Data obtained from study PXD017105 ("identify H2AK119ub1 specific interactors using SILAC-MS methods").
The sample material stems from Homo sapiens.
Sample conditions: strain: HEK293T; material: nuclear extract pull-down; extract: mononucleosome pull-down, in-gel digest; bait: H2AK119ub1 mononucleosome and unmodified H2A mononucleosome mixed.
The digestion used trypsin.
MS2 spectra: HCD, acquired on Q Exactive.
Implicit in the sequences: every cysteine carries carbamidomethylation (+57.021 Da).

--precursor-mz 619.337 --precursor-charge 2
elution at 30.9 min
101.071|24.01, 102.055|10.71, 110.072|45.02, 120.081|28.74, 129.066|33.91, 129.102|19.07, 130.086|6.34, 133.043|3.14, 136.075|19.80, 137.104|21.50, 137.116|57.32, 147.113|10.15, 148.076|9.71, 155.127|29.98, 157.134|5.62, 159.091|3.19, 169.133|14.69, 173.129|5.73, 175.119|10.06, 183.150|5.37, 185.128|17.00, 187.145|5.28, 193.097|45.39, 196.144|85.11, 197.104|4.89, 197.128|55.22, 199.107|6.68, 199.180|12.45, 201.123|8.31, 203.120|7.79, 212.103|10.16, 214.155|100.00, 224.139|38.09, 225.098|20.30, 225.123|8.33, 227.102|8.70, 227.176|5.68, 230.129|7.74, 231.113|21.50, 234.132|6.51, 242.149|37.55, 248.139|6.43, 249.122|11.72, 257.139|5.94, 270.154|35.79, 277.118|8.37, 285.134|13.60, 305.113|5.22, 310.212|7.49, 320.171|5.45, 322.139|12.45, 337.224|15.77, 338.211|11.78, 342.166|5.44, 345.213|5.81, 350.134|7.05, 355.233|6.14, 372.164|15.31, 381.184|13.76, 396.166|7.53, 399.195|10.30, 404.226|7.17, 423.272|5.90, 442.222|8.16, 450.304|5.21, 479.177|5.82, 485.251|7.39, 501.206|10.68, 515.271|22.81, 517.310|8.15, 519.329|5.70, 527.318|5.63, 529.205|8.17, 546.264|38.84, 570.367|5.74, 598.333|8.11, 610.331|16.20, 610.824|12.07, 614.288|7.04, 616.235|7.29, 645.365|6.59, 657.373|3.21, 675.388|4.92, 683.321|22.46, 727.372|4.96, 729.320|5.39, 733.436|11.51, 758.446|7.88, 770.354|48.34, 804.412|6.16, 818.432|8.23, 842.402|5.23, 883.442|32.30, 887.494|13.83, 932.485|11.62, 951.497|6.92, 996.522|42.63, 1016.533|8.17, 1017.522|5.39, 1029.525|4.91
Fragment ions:
mz,ion
155.127,y1 +K(+8)
270.154,y2 +D
399.195,y3 +E
546.264,y4 +F
683.321,y5 +H
342.166,y5 2+
770.354,y6 +S
883.442,y7 +L
442.222,y7 2+
996.522,y8 +I
242.149,b2 +QI
355.233,b3 +I
137.116,y1-H2O
381.184,y3-H2O
224.139,b2-H2O
225.123,b2-NH3
337.224,b3-H2O
450.304,b4-H2O
951.497,b8-NH3
101.071,a1
214.155,a2
610.331,prec-H2O 2+
610.824,prec-NH3 2+
173.129,internal LS-CO
197.104,internal SH-CO
199.180,internal II-CO
201.123,internal LS
225.098,internal SH
227.176,internal II
249.122,internal FE-CO
257.139,internal HF-CO
277.118,internal FE
285.134,internal HF
372.164,internal SHF
485.251,internal LSHF
501.206,internal SHFE
529.205,internal HFED
102.055,imm(E)
110.072,imm(H)
120.081,imm(F)
Peptide: QIILSHFEDK(+8), probability 99%
Modifications: a heavy SILAC label on K10
Elemental formula: C50[13C]6H88N12[15N]2O17
Explained intensity: 54%
Bond coverage: 8 of 9
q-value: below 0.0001
Protein: Bifunctional 3'-5' exonuclease/ATP-dependent helicase WRN (WRN, Q14191)
Residues: 911-920
Species: Homo sapiens
Observed mass: 1236.659 Da
Order taken from the database: Q1-I2